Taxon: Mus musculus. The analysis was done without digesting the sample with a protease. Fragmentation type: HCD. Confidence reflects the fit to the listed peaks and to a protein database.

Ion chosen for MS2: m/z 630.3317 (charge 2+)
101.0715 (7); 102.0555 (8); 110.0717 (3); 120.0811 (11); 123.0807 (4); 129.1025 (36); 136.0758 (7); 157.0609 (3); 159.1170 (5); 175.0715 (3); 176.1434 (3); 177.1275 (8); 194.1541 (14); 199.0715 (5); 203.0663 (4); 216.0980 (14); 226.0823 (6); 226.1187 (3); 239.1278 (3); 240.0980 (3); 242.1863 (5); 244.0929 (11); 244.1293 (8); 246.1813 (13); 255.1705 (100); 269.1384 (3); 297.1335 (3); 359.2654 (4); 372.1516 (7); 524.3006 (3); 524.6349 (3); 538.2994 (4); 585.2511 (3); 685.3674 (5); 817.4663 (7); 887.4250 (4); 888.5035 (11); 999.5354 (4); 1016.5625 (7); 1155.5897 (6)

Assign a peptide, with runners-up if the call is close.
  NEQASEEILKV (confidence 99%)

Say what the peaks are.
101.0715: imm(Q) | 102.0555: imm(E) | 216.0980: a2 | 226.0823: b2-H2O | 244.0929: b2 | 246.1813: y2 | 359.2654: y3 | 372.1516: b3 | 817.4663: y7 | 888.5035: y8 | 999.5354: y9-NH3 | 1016.5625: y9

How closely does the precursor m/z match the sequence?
With a calculated m/z of 630.3275, the error comes to +6.6 ppm.